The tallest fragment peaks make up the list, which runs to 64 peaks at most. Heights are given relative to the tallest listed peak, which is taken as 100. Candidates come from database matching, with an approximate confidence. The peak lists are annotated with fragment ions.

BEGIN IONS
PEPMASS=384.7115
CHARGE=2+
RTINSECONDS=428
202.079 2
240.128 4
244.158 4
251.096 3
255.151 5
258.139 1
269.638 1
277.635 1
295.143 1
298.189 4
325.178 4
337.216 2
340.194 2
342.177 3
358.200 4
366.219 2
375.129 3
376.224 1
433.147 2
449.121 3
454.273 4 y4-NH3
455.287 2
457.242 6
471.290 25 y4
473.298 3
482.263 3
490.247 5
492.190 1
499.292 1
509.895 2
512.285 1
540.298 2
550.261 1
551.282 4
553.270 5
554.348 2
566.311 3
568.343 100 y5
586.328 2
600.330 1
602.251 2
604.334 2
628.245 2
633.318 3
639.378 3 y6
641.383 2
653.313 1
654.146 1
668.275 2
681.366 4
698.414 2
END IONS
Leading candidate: EAPLNPK (confidence 65%)

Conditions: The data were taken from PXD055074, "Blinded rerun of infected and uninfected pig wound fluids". The sample was obtained from Sus scrofa domesticus. Sample conditions: material: wound fluid from dressing; time: 24 hours post infection (day 1); extract: endogenous peptides (30 kDa filtrate). enzyme=trypsin. Mass spectrometer: timsTOF HT.